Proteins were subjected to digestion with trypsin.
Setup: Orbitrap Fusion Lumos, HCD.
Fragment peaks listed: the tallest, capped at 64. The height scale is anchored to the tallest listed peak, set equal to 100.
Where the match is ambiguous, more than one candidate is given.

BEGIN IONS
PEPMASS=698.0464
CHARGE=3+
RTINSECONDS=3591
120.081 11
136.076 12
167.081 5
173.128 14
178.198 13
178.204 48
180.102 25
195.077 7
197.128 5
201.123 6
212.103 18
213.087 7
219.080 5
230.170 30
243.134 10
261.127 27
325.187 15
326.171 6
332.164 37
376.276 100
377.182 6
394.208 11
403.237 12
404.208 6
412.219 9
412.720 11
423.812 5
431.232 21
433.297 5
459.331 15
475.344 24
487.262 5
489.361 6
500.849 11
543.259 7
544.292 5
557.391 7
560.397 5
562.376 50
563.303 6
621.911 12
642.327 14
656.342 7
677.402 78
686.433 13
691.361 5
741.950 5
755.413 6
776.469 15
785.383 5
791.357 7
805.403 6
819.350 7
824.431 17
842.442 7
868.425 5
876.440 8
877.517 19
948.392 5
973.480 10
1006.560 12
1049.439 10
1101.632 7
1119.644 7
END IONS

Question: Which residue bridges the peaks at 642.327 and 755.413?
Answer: The gap amounts to 113.086; the matching residue is leucine or isoleucine (L/I) at residue mass 113.084.

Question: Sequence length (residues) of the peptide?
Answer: Its length is 17 residues.

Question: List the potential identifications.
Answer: LM(+15.99)AVPNLSMLETVDSVK(+229.16)
Confidence: almost certain

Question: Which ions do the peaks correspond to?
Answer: 173.128: int. LS-CO, 197.128: b2-CH4SO, 201.123: int. LS, 212.103: int. PN, 219.080: int. M(+15.99)A, 230.170: tag ion, 243.134: int. LE, 261.127: b2, 325.187: int. PNL, 332.164: b3, 376.276: y1, 403.237: a4, 412.219: int. PNLS, 431.232: b4, 475.344: y2, 543.259: int. PNLSM, 562.376: y3, 642.327: b6, 656.342: int. PNLSML, 677.402: y4, 755.413: b7, 776.469: y5, 824.431: b8-H2O, 842.442: b8, 877.517: y6, 973.480: b9, 1006.560: y7, 1101.632: y8-H2O, 1119.644: y8